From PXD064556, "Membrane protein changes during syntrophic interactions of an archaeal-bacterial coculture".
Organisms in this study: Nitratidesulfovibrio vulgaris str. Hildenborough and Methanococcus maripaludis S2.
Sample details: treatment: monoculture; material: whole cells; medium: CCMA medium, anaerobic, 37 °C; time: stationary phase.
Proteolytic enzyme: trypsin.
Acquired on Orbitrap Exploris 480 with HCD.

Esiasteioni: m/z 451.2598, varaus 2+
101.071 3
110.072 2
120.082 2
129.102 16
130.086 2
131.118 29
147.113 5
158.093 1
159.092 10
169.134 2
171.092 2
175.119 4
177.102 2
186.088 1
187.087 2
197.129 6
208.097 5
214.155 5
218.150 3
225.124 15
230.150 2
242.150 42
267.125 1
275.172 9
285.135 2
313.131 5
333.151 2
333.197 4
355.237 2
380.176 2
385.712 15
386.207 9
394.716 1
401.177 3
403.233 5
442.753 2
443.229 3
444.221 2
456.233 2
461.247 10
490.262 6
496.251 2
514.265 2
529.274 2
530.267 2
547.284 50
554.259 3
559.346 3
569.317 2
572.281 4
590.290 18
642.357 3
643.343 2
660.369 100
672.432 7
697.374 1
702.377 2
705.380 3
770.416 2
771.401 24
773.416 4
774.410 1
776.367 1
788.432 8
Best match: LQIGSQGAK (almost certain)
PTMs: none | Molecular formula: C38H68N12O13 | Monoisotopic mass: 900.5029 Da | Explained intensity: 68% | Cleavages seen: 8 of 8 | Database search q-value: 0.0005 | Protein match: Conserved hypothetical archaeal protein (MMP1586, Q6LWW8) | Protein positions: 67-75 | Protein's organism: Methanococcus maripaludis | Measured neutral mass: 900.505 Da | Stretches of unproven order: none
Interpreted peaks: 101.071 Imm-Q | 129.102 y(1)-18 | 130.086 y(1)-17 | 147.113 y(1) | 158.093 internal-QG-28 | 186.088 internal-QG | 214.155 a(2) | 218.150 y(2) | 225.124 b(2)-17 | 242.150 b(2) | 275.172 y(3) | 355.237 b(3) | 385.712 y(8)-18^2+ | 386.207 y(4)-17 | 394.716 y(8)^2+ | 403.233 y(4) | 490.262 y(5) | 529.274 y(6)-18 | 547.284 y(6) | 642.357 y(7)-18 | 643.343 y(7)-17 | 660.369 y(7) | 770.416 y(8)-18 | 771.401 y(8)-17 | 788.432 y(8)